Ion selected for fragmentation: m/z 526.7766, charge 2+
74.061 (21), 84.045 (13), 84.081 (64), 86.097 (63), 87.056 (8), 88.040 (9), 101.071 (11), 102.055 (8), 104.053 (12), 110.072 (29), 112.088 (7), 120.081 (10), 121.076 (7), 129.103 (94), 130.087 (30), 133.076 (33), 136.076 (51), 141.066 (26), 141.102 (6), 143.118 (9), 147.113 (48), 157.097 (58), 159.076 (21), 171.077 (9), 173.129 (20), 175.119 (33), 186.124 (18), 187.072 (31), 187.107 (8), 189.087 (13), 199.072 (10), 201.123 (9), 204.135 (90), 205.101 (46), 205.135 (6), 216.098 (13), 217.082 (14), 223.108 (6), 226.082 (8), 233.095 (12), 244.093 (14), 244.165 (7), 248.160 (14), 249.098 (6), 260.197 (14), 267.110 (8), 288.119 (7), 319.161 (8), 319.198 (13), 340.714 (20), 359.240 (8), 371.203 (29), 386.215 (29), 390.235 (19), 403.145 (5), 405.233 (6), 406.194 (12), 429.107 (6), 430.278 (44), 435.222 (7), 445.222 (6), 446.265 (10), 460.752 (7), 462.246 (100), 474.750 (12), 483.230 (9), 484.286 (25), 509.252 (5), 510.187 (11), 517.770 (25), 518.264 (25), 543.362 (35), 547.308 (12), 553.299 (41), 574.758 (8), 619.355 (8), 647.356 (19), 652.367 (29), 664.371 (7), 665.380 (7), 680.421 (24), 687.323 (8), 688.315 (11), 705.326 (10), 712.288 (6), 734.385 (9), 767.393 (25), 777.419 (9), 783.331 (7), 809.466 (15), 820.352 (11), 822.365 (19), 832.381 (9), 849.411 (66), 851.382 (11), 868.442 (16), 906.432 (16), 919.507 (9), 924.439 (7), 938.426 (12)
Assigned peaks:
- 147.113: y1 +K
- 204.135: y2 +G
- 319.161: y3 +D
- 406.194: y4 +S
- 371.203: b3 +RVD
- 484.286: b4 +L
- 647.356: b5 +Y
- 734.385: b6 +S
- 849.411: b7 +D
- 906.432: b8 +G
- 129.103: y1-H2O
- 130.087: y1-NH3
- 186.124: y2-H2O
- 187.107: y2-NH3
- 832.381: b7-NH3
- 619.355: a5
- 517.770: prec-H2O++
- 518.264: prec-NH3++
- 84.081: K-NH3 immonium
- 86.097: L/I immonium
- 88.040: D immonium
- 112.088: R-NH3 immonium
- 136.076: Y immonium
Ranked matches:
#1 RVDLYSDGK (90%)
Chemical formula: C45H73N13O16
Precursor error: +8.4 ppm
Bonds covered: 6 of 8
Protein match: Six-hairpin glycosidase (PBR_1230, D8DV30)
Protein positions: 393-401
Order not shown by the fragments: R1-D3
Probable second peptide in the scan: ADTDVYAATK [z=2] - b2 187.072, y2 248.160, b3 288.119, y3 319.198, y4 390.235, b4 403.145, y5 553.299, y6 652.367, y7 767.393, y8 868.442

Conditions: This one is from Segatella baroniae B14. Protein extraction, SDS-PAGE, in-gel tryptic digest, STAGE tips; nano-LC (C18, 110 min gradient) on Q Exactive HF-X, label-free quantification with MaxQuant. Proteins were subjected to digestion with trypsin. MS/MS fragmentation: HCD.